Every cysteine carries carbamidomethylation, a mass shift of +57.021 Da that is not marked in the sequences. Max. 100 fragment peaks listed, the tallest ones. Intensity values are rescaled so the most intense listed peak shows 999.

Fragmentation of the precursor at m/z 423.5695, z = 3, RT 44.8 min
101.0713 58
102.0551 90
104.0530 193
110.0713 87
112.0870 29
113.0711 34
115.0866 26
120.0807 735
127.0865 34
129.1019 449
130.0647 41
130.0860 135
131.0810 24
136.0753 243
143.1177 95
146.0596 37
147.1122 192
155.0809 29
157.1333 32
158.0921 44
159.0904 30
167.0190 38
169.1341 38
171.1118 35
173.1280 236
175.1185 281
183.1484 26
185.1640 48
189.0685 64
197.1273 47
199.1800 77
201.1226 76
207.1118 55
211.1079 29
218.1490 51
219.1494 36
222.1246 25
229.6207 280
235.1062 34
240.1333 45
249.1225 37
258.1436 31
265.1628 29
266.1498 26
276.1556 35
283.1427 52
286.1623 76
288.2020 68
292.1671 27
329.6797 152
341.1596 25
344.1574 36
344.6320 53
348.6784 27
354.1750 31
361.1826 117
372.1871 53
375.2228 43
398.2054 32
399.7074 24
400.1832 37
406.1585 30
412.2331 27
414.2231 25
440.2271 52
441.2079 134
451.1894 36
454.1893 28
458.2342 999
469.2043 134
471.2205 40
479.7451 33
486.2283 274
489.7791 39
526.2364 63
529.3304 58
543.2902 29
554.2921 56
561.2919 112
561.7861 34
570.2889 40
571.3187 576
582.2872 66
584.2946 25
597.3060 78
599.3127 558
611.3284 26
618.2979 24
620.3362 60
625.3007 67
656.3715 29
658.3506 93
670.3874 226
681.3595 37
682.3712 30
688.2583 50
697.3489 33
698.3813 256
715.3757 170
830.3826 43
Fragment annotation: 175.1185 (y1); 361.1826 (y3); 458.2342 (y4); 229.6207 (y4 2+); 571.3187 (y5); 286.1623 (y5 2+); 670.3874 (y6); 372.1871 (b4); 486.2283 (b5); 599.3127 (b6); 698.3813 (b7); 158.0921 (y1-NH3); 344.1574 (y3-NH3); 440.2271 (y4-H2O); 441.2079 (y4-NH3); 554.2921 (y5-NH3); 240.1333 (b3-NH3); 120.0807 (b3-H2O 2+); 354.1750 (b4-H2O); 469.2043 (b5-NH3); 235.1062 (b5-NH3 2+); 582.2872 (b6-NH3); 681.3595 (b7-NH3); 127.0865 (internal PG-CO); 155.0809 (internal PG); 400.1832 (internal GDNI); 102.0551 (immonium E); 112.0870 (immonium R-NH3)
Rank 1: KAGDNIVLPGER (99%)
Modifications: none
Elemental formula: C54H93N17O18
Precursor error: -1.4 ppm
Matched intensity: 54%
Cleavages seen: 7 of 11
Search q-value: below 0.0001
Organism: Marchantia polymorpha
Neutral mass: 1267.687 Da

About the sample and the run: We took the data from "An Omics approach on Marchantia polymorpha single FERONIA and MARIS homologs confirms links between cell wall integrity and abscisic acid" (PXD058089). The biological material was derived from Marchantia polymorpha. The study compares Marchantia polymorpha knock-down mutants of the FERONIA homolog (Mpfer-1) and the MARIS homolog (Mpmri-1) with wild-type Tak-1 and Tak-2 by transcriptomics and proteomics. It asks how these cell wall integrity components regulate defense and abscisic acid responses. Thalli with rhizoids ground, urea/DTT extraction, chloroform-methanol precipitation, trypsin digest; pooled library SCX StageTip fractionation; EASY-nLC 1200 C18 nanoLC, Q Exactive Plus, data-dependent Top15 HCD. Enzyme: trypsin. MS instrument: Q Exactive Plus | fragmentation: HCD.